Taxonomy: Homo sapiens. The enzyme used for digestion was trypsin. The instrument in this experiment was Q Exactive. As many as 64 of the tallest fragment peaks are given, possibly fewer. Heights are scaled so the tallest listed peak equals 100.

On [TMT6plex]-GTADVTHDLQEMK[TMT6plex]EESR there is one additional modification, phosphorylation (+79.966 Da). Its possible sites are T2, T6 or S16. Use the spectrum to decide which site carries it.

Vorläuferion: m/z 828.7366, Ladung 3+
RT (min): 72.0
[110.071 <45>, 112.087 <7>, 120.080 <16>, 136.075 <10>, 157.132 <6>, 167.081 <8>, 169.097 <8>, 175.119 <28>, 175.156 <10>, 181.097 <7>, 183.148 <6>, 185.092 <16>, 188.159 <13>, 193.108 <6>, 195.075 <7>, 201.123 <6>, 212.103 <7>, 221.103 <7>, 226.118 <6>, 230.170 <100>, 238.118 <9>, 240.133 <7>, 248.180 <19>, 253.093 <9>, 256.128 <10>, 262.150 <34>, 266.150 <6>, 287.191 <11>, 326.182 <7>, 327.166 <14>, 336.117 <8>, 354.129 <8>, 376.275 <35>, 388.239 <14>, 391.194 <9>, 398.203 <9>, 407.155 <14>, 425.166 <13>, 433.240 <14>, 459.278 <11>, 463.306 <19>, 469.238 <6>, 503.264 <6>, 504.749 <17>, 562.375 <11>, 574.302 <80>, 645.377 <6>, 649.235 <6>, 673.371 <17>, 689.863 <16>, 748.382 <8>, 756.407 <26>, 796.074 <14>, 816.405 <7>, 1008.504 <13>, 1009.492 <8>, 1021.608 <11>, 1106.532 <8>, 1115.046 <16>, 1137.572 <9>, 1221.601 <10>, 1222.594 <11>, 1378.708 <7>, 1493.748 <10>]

Evidence: b2 at 388.239, b4 at 574.302 and b5 at 673.371. Fits T6. Does not fit T2. The ion evidence from y2 at 262.150, y9^2 at 689.863 and y10 at 1493.748 matches a modified T6 and not a modification on S16. The modification resides on T6; written in full, [TMT6plex]-GTADVT[Phospho]HDLQEMK[TMT6plex]EESR.

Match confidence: confident, 99%
Assignments: imm(H) (110.071); imm(R-NH3) (112.087); y1 (175.119); whole tag (230.170); y2 (262.150); b1 (287.191); b2 (388.239); y3 (391.194); b3 (459.278); b8-H3PO4^2 (504.749); b4 (574.302); a5 (645.377); b5 (673.371); y9^2 (689.863); b6-H3PO4 (756.407); precursor-H3PO4^3 (796.074); y7 (1137.572); y9 (1378.708); y10 (1493.748)